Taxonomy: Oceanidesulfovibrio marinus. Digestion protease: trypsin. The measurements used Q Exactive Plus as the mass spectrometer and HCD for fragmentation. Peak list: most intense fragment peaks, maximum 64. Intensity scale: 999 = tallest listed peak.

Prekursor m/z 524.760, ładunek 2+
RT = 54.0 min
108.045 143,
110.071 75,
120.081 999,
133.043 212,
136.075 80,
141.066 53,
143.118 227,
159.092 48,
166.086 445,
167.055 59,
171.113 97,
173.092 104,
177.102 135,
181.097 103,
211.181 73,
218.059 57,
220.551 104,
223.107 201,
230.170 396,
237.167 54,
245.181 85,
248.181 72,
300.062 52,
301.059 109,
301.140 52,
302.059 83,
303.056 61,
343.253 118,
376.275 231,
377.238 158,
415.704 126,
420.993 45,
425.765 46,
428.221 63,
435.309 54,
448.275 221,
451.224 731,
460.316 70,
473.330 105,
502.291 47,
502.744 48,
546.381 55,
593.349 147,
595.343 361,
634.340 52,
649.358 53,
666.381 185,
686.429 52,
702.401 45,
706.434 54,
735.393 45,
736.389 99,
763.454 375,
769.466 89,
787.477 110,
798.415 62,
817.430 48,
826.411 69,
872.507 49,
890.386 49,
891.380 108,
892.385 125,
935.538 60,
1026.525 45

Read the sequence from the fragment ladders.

The precursor ion at m/z 524.760 carries charge 2+, so its neutral mass is 1047.505 Da.

Beginning at a proton (1.007), read the b ions from the N-terminus:
b1 377.238: +376.231 = F with the terminal +229.16
b2 448.275: +71.037 = A
b3 595.343: +147.068 = F
b4 666.381: +71.038 = A
b5 826.411: +160.030 = C(+57.02)
Taking water and the last b ion from MH+ leaves 204.09 = a mass that would fit F + G

These singly charged ions give only part of the sequence: (tmt)-FAFAC(cam)(204.09 Da).

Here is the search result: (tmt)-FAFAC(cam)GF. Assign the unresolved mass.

204.09 Da is GF, whose residues add up to 204.090.
Its calculated mass is 1047.505 Da, and the precursor gives 1047.505.

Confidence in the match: 99%
Fragment matches: 120.08 (imm(F)) | 166.09 (y1) | 230.17 (tag ion) | 595.34 (b3) | 448.28 (b2) | 133.04 (imm(C(cam))) | 223.11 (y2) | 666.38 (b4) | 377.24 (b1) | 826.41 (b5) | 798.42 (a5)